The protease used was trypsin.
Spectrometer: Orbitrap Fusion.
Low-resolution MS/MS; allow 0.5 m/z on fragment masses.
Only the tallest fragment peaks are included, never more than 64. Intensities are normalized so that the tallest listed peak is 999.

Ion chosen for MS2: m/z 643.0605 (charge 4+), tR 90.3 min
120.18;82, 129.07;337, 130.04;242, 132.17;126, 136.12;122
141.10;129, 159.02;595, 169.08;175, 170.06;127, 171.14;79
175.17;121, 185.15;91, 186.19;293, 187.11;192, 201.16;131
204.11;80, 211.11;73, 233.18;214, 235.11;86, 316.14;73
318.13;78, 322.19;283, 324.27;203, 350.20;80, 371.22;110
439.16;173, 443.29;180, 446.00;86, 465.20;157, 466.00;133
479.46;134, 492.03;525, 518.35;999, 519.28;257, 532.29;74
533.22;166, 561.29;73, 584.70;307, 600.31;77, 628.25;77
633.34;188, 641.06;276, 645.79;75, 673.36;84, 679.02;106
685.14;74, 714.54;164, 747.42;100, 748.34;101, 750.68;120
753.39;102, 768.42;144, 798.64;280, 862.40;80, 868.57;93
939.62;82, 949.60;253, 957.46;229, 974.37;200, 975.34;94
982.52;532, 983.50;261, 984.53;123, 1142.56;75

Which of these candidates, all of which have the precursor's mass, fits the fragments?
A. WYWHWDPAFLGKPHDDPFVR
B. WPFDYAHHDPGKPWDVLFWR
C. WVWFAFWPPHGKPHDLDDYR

Option A, WYWHWDPAFLGKPHDDPFVR. For the b and y ions, the match counts are 20 for A, 4 for B and 4 for C.

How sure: near certain, 99%
What each peak is: 120.18 = imm. F, 136.12 = imm. Y, 159.02 = imm. W, 175.17 = y1, 211.11 = y3++, 322.19 = a2, 350.20 = b2, 443.29 = y7++, 492.03 = y8++, 518.35 = y4, 519.28 = y4 iso1, 584.70 = y10++, 633.34 = y5, 641.06 = y11++, 673.36 = b4, 714.54 = y12++, 748.34 = y6, 798.64 = y14++, 974.37 = b6, 975.34 = b6 iso1, 982.52 = y8, 983.50 = y8 iso1, 1142.56 = b8